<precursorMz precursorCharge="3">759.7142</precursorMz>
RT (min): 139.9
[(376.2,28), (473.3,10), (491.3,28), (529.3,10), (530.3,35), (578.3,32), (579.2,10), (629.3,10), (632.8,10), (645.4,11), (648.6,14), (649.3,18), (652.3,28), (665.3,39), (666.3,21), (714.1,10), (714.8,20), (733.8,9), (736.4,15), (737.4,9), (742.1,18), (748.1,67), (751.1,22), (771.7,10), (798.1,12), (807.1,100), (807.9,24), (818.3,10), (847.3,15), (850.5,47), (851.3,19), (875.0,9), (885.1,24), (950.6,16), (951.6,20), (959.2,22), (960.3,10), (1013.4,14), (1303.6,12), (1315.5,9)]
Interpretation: NMDPLNDNVTSLLNASSDK[TMT6plex]
Match probability: 0.90
Error: +2.2 ppm; Intensity explained: 54%; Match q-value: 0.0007; Protein: Myosin-11 (MYH11, P35749); Residues: 595-613; Taxon: Homo sapiens; Measured neutral mass: 2276.121 Da; Residues the ladder does not order: N1-D3, P4-V9, T10-L13
Labelled peaks:
[(376.2,28) [y1], (473.3,10) [y2-H2O or y7-H2O++], (491.3,28) [y2], (529.3,10) [unassigned], (530.3,35) [unassigned], (578.3,32) [y3], (579.2,10) [y3 isotope], (629.3,10) [unassigned], (632.8,10) [y10++], (645.4,11) [unassigned], (648.6,14) [unassigned], (649.3,18) [unassigned], (652.3,28) [unassigned], (665.3,39) [y4], (666.3,21) [y4 isotope], (714.1,10) [unassigned], (714.8,20) [b13++], (733.8,9) [unassigned], (736.4,15) [y5], (737.4,9) [y5 isotope], (742.1,18) [unassigned], (748.1,67) [unassigned], (751.1,22) [unassigned], (771.7,10) [b14++], (798.1,12) [unassigned], (807.1,100) [b15++], (807.9,24) [unassigned], (818.3,10) [unassigned], (847.3,15) [unassigned], (850.5,47) [b16++ or y6], (851.3,19) [unassigned], (875.0,9) [unassigned], (885.1,24) [b17-H2O++], (950.6,16) [unassigned], (951.6,20) [b18++], (959.2,22) [y16++], (960.3,10) [unassigned], (1013.4,14) [b9], (1303.6,12) [unassigned], (1315.5,9) [unassigned]]

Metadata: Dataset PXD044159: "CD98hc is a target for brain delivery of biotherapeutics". Taxon: Homo sapiens. Brain capillaries lysed in DDM buffer, sonicated, reduced/alkylated, TCA-precipitated, LysC/trypsin digested, TMT 10-plex labelled, pooled, high-pH reversed-phase fractionated into 8 fractions; LC-MS2/MS3 on Orbitrap Fusion. Proteins were digested with trypsin. Spectra were acquired by CID fragmentation; the instrument was Orbitrap Fusion. The fragment scans are low resolution (about ±0.5 m/z).